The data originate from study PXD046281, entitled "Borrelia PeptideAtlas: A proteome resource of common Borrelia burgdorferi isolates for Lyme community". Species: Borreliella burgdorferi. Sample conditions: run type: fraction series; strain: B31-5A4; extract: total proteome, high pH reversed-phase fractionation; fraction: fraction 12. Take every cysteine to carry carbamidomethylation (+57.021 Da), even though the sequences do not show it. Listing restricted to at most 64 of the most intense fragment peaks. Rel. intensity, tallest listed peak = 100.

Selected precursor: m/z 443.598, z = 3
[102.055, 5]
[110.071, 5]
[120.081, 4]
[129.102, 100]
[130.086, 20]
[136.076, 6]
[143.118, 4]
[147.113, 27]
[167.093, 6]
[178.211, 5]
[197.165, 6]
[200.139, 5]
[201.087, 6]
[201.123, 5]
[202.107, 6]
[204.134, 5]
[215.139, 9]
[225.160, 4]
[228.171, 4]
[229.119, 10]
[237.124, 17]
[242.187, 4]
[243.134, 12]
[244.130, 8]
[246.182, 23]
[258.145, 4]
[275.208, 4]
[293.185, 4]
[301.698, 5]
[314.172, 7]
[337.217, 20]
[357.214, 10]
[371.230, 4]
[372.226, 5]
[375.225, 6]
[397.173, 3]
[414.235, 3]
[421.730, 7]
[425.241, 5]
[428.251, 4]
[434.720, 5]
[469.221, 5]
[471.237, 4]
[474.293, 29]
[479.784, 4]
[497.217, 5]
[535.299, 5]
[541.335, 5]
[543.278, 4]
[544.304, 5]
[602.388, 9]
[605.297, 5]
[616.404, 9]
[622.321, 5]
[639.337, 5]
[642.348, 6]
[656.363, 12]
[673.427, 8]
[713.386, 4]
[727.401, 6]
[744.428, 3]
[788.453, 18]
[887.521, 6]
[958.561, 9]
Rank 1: [Acetyl]-SVKLAN[Deamidated]GKLEVK
How sure: high, 99%
Other candidates: n/a
PTMs: acetylation on the N-terminus and deamidation on N6
Chemical formula: C59H105N15O19
Matched intensity: 53%
Backbone bonds with an ion: 8 of 11
Observed mass: 1327.772 Da
Assigned peaks: 102.055 = a1; 129.102 = y1-H2O; 130.086 = y1-NH3; 147.113 = y1; 201.123 = a2; 228.171 = y2-H2O; 229.119 = b2; 246.182 = y2; 337.217 = y6++; 357.214 = b3; 371.230 = int. KLE; 375.225 = y3; 414.235 = int. N[Deamidated]GKL; 428.251 = int. KLAN[Deamidated]; 541.335 = b5; 616.404 = y5; 639.337 = b6-NH3; 656.363 = b6; 673.427 = y6; 713.386 = b7; 788.453 = y7